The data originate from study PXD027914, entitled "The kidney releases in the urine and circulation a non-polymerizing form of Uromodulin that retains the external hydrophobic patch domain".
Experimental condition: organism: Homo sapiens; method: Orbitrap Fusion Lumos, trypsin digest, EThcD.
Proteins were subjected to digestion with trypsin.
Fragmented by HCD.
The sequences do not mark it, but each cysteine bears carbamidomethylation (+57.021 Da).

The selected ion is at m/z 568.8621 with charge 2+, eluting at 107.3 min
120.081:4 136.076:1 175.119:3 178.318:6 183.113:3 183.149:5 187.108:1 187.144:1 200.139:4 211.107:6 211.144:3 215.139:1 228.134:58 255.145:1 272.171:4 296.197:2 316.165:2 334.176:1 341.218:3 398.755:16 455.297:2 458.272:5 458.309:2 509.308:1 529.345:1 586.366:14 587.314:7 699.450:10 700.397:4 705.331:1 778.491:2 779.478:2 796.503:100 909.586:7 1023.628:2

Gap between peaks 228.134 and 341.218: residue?
The distance between the peaks is 113.084, which fits the residue mass of leucine or isoleucine (L/I), 113.084.

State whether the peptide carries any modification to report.
None to report.

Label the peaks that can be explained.
y1 +R 175.119 | y4 +GLI 458.309 | y5 +A 529.345 | y6 +G 586.366 | y7 +L 699.450 | y8 +P 796.503 | y8++ 398.755 | y9 +I 909.586 | y9++ 455.297 | y10 +N 1023.628 | b2 +LN 228.134 | b3 +I 341.218 | y8-NH3 779.478 | b2-NH3 211.107 | a2 200.139 | int. IP-CO 183.149 | int. IP 211.144 | int. PLGAGL 509.308

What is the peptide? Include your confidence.
LNIPLGAGLIR 0.99

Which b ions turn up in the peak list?
b2 and b3.

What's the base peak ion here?
At m/z 796.503: y8, corresponding to the last 8 residues (PLGAGLIR), charge 1+.

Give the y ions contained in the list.
y1, y4, y5, y6, y7, y8, y9 and y10.